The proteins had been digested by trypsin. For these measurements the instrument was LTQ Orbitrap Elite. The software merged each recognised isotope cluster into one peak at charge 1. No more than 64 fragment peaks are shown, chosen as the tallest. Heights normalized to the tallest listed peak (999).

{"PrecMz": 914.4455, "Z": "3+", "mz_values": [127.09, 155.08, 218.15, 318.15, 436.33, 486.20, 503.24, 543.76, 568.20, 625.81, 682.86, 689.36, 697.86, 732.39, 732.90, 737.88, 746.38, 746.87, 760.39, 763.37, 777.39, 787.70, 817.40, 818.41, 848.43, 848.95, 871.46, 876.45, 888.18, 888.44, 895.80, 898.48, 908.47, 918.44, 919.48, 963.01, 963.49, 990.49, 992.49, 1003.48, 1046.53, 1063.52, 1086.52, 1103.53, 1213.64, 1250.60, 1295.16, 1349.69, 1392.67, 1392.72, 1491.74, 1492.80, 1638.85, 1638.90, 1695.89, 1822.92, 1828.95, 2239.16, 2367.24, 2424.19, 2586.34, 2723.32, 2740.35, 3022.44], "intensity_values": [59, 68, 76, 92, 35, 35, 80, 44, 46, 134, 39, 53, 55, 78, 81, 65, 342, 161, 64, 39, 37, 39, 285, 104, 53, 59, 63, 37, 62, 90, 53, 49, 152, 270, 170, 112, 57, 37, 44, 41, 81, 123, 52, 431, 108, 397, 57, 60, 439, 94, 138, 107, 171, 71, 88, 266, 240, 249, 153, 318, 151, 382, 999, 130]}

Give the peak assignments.
ion	m/z
a2	127.09
b2	155.08
y2	218.15
b3	318.15
b5-NH3	486.20
b5	503.24
y11-NH3++	543.76
y12++	625.81
y6	689.36
b13-NH3++	737.88
b13++	746.38
b13++ iso1	746.87
y7	760.39
b7	763.37
y8	817.40
y8 iso1	818.41
b15++	848.43
precursor-H2O+++	908.47
y9	918.44
b8	919.48
b17++	963.01
y10	1046.53
y19++	1063.52
y11-NH3	1086.52
y11	1103.53
y12	1250.60
y13	1349.69
b12	1392.67
b13	1491.74
b14	1638.85
b15	1695.89
y17	1822.92
y20	2239.16
y21	2367.24
y22	2424.19

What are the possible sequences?
1. GPYGQIFRPDNFVFGQTGAGNNWAK: 99%

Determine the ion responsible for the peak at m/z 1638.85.
Ion b14 is the peak at m/z 1638.85: the first 14 residues (GPYGQIFRPDNFVF), charge 1+.

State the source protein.
Tubulin beta chain (Btub, D9YM19), residues 72 to 96.

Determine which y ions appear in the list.
y2, y6, y7, y8, y9, y10, y11, y12, y13, y17, y19, y20, y21 and y22.

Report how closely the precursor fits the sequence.
That is an error of 0.0 ppm, since the calculated m/z is 914.4455.